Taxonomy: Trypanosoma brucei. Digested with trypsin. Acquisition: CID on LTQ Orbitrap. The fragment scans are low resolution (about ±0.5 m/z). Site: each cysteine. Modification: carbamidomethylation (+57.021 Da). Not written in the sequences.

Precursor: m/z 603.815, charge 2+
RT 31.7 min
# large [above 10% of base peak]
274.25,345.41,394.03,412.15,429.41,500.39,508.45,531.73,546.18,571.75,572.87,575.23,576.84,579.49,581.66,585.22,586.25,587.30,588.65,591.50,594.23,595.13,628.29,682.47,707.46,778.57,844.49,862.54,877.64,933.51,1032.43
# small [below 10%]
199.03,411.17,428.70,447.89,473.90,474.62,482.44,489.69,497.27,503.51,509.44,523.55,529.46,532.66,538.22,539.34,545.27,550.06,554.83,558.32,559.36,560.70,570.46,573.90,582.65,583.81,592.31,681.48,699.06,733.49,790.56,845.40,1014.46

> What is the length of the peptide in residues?
The peptide has 12 residues.

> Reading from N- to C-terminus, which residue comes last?
Arginine (R)

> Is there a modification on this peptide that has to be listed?
None to report.

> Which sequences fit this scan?
GSGQVAQAYAVR (almost certain, 99%)

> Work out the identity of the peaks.
mz,ion
274.25,y2
345.41,y3
429.41,b5
482.44,b6-18
500.39,b6
503.51,y9^2
508.45,y4
509.44,y4+i
579.49,y5
595.13,prec-18^2
681.48,b8-18
682.47,b8-17
707.46,y6
778.57,y7
844.49,b9-18
845.40,b9-18+i
862.54,b9
877.64,y8
933.51,b10

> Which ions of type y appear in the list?
y2, y3, y4, y5, y6, y7, y8 and y9.

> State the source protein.
40S ribosomal protein S16, putative (Tb07.29K4.50, Q57VV0), residues 77 to 88.

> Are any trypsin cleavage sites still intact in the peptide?
None present.

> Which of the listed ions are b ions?
b5, b6, b9 and b10.